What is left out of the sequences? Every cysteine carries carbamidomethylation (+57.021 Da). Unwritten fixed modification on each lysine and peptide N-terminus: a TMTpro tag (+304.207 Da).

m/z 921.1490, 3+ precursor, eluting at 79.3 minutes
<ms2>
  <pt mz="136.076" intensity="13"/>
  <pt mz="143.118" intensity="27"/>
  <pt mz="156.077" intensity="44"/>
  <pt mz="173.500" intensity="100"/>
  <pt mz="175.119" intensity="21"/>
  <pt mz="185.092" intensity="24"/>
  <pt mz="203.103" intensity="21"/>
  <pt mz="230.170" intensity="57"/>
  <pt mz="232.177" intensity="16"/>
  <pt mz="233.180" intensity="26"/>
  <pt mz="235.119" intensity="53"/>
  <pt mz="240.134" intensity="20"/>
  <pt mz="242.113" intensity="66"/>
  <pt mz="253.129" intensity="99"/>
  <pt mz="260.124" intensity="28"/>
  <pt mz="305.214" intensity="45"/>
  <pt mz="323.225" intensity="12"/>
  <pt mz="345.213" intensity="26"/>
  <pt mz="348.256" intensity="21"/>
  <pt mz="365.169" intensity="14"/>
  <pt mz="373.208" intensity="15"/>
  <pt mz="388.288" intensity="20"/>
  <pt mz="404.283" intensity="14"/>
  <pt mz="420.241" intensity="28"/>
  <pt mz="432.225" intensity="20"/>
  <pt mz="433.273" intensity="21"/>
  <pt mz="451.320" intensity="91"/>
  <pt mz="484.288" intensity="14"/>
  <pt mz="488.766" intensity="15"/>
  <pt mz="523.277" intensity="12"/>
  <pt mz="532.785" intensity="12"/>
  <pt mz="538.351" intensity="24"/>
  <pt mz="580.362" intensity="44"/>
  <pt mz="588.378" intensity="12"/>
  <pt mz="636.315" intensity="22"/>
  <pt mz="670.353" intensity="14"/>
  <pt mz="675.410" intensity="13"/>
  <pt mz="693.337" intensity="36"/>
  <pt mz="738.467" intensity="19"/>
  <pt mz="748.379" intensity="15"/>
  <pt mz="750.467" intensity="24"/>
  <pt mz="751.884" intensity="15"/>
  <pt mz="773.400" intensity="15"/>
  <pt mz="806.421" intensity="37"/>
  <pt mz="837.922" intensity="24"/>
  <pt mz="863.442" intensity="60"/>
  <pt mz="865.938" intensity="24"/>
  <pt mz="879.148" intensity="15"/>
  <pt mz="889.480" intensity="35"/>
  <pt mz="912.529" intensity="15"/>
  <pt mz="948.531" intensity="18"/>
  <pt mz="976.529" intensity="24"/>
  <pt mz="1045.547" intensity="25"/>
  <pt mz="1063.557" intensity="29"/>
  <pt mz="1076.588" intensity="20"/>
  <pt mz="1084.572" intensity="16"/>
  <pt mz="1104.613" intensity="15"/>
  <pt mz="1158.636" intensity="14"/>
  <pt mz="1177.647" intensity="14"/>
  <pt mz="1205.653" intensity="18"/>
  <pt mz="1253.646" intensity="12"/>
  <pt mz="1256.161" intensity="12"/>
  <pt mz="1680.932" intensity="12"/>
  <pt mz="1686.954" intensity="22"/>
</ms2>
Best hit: DSEGLGISIIGM(+15.99)GAGADM(+15.99)GLEK
Probability correct: 90%
Chemical formula: C104[13C]14H199N25[15N]4O41S2 | Calculated monoisotopic mass: 2760.4171 Da | Precursor mass error: +2.9 ppm | Matched intensity: 30% | Backbone bonds with an ion: 10 of 21 | Precursor neutral mass: 2760.425 Da | Order not fixed by the main ion series: S2-E3, I9-M18, G19-L20
Peaks accounted for:
m/z 305.214: whole tag
m/z 420.241: b1
m/z 451.320: y1
m/z 580.362: y2
m/z 636.315: b3
m/z 693.337: b4
m/z 750.467: y4
m/z 806.421: b5
m/z 863.442: b6
m/z 948.531: a7
m/z 976.529: b7
m/z 1045.547: b8-18
m/z 1063.557: b8
m/z 1076.588: y8-64
m/z 1158.636: b9-18

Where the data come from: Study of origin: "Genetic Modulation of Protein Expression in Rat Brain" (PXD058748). The sample was sourced from Rattus norvegicus. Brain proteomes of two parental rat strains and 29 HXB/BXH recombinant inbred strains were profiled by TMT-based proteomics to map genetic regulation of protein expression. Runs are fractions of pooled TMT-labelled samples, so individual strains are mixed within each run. Recorded for this sample: material: whole brain. Peptides were produced with trypsin as the protease. Run on Orbitrap Fusion, fragmented with HCD.